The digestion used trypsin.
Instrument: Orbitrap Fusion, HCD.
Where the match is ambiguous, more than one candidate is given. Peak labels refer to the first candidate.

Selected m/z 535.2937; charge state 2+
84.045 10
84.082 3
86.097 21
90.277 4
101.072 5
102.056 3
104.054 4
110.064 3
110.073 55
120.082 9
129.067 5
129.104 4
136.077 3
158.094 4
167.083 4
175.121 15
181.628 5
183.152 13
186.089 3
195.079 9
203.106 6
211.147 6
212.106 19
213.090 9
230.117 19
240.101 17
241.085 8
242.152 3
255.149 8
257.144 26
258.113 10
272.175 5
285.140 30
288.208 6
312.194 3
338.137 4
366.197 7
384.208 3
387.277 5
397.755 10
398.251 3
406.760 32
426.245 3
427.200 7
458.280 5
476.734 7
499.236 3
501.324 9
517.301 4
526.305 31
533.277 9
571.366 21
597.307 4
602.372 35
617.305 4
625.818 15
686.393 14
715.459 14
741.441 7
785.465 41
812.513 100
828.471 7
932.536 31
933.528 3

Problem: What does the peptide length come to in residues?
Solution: 9 residues.

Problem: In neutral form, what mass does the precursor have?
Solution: Evaluating 2 × (m/z − 1.00728) gives 1068.573 Da.

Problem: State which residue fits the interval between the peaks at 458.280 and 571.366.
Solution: A residue mass of 113.084, that of leucine or isoleucine (L/I), matches the observed gap of 113.086.

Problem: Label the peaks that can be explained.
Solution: 86.097 -> L/I immonium; 110.073 -> H immonium; 120.082 -> F immonium; 158.094 -> y(1)-NH3; 175.121 -> y(1); 255.149 -> y(2)-NH3; 257.144 -> a(2); 272.175 -> y(2); 285.140 -> b(2); 366.197 -> b(3)-H2O; 384.208 -> b(3); 458.280 -> y(4); 499.236 -> b(4); 571.366 -> y(5); 686.393 -> y(6); 785.465 -> y(7); 932.536 -> y(8)

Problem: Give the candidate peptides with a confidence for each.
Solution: HFVDISVPR (confident, 99%)